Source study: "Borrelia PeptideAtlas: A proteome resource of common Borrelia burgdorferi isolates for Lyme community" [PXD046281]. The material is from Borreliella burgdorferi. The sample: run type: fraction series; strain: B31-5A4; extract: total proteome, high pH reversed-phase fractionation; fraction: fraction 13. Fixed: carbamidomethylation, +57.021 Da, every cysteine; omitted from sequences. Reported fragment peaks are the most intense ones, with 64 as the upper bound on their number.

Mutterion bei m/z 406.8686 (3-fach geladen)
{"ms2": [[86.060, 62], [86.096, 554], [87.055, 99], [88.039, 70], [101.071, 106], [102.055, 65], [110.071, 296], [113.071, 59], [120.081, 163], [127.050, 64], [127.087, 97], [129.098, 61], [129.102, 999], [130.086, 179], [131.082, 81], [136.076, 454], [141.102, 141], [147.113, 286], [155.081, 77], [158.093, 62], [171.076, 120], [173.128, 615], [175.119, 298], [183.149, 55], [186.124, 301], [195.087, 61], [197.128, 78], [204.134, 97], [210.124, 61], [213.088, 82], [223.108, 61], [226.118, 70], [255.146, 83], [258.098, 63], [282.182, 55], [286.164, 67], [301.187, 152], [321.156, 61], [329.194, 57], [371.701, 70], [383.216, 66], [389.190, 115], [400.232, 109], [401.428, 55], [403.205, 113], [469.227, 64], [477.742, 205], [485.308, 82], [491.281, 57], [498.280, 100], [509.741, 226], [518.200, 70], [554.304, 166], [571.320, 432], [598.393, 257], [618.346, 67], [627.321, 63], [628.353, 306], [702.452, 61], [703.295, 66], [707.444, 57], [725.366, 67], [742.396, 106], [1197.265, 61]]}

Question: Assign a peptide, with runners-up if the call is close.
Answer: SLM(ox)ENPKNNR, confident, 99%

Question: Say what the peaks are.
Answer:
a2 173.128
imm L/I 86.096
y5 628.353
y1 175.119
y8 2+ 509.741
y8-CH4SO 2+ 477.742
y3 403.205
y6 742.396
imm N 87.055
y6 2+ 371.701
y6-NH3 725.366
imm E 102.055
y1-NH3 158.093

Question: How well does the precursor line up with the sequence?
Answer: Calc. m/z 406.8680, error +1.4 ppm.

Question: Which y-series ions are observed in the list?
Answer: y1, y3, y5, y6 and y8.